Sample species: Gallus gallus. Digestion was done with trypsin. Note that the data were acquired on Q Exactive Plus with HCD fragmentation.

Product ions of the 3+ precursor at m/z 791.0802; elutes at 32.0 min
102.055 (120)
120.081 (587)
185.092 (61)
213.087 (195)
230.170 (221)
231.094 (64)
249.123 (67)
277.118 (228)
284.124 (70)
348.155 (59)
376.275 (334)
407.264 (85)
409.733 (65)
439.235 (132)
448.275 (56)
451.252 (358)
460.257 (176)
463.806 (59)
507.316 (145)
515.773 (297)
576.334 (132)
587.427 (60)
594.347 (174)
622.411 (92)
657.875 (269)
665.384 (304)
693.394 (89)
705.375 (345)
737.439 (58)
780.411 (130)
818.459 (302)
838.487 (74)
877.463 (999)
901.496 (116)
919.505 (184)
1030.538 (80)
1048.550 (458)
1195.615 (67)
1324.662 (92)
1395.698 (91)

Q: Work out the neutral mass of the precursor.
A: Multiplying (m/z − 1.00728) by 3 gives a neutral mass of 2370.219 Da.

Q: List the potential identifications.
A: [TMT6plex]-FAQELTEFEAVPDASMK[TMT6plex] (prob. 99%)

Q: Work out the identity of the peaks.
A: y1 376.275, y2 507.316, y3 594.347, y4 665.384, y5 780.411, y6 877.463, y6 2+ 439.235, b2 448.275, b3 576.334, b4 705.375, b5 818.459, b6 919.505, b7 1048.550, b8 1195.615, b9 1324.662, b10 1395.698, y8-NH3 2+ 515.773, b6-H2O 901.496, b7-H2O 1030.538, internal PD-CO 185.092, internal PD 213.087, internal EF-CO 249.123, internal EF 277.118, internal PDA 284.124, internal FEA 348.155, imm. E 102.055, imm. F 120.081, cleaved tag 230.170

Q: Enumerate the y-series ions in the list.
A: y1, y2, y3, y4, y5 and y6.

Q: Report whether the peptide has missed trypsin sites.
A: None present.